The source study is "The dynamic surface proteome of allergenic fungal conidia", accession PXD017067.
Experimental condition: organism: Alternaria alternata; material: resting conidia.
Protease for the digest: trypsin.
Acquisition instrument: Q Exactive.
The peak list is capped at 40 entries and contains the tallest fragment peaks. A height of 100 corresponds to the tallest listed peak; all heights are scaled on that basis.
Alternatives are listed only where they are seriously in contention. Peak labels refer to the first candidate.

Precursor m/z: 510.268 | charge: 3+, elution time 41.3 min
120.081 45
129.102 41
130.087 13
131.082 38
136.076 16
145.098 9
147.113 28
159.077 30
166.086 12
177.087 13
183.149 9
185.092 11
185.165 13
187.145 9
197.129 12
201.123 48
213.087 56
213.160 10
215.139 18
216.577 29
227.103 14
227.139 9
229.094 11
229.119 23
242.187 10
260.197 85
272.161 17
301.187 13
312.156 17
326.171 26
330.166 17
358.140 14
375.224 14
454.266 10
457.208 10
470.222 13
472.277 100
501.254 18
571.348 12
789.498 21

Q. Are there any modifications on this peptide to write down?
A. None.

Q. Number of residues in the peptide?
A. It has 14 residues.

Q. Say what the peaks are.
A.
| m/z | ion |
|---|---|
| 147.113 | y1 |
| 260.197 | y2 |
| 375.224 | y3 |
| 472.277 | y4 |
| 571.348 | y5 |
| 159.077 | b2 |
| 272.161 | b3 |
| 129.102 | y1-H2O |
| 130.087 | y1-NH3 |
| 242.187 | y2-H2O |
| 454.266 | y4-H2O |
| 470.222 | b5-H2O |
| 131.082 | a2 |
| 312.156 | internal-VPD |
| 326.171 | internal-PDL |
| 330.166 | internal-LTD |

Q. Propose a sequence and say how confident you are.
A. SALTDLENNVPDLK
ID confidence: 0.99

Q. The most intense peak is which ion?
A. The ion y4 accounts for m/z 472.277: the last 4 residues (PDLK), charge 1+.

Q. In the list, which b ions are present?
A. b2 and b3.